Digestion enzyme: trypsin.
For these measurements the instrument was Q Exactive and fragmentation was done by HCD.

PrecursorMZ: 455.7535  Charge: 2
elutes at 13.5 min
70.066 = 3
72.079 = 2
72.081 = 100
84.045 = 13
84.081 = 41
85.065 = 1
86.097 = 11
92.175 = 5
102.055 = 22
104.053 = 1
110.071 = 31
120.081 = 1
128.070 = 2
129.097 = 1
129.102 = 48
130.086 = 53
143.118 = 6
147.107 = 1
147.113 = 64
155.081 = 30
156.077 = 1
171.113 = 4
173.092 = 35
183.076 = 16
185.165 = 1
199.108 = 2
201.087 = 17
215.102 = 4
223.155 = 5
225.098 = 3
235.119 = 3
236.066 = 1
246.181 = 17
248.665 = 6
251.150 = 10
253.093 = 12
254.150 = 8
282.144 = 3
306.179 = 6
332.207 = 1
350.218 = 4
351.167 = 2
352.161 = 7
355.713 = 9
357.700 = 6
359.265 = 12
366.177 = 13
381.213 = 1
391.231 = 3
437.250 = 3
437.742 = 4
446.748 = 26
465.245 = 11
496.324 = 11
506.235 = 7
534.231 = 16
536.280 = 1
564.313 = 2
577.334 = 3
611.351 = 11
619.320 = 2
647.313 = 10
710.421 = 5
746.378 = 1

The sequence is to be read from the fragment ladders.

The 2+ precursor ion, m/z 455.7535, has neutral mass 909.492 Da.

y series | from C-terminus | start H2O + H+ (19.018):
y1 147.113: +128.095 = K
y2 246.181: +99.068 = V
y3 359.265: +113.084 = L/I
y4 496.324: +137.059 = H
y5 611.351: +115.027 = D
y6 710.421: +99.070 = V
Last y -> MH+ (whole peptide): 200.08 = a gap that fits A + E (order open)

Combined: {200.08}VDHLVK. These steps give only the mass of each gap. Read L as L or I.

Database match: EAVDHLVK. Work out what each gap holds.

200.08 Da is EA, whose residues add up to 200.080.
Total: 909.492 Da calculated, 909.492 Da from the precursor.

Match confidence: almost certain
Fragment annotation:
72.081 V immonium
84.045 E-H2O immonium
84.081 K-NH3 immonium
86.097 L/I immonium
102.055 a1
110.071 H immonium
129.102 y1-H2O
130.086 y1-NH3
143.118 internal-AV-CO
147.113 y1
171.113 internal-AV
173.092 a2
183.076 b2-H2O
201.087 b2
215.102 internal-VD
223.155 internal-HL-CO
225.098 internal-DH-CO
246.181 y2
248.665 y4²⁺
251.150 internal-HL
253.093 internal-DH
282.144 b3-H2O
306.179 y5²⁺
350.218 internal-HLV
352.161 internal-VDH
355.713 y6²⁺
359.265 y3
366.177 internal-DHL
391.231 y7²⁺
446.748 prec-H2O²⁺
465.245 internal-VDHL
496.324 y4
534.231 b5-H2O
611.351 y5
647.313 b6-H2O
710.421 y6
746.378 b7-H2O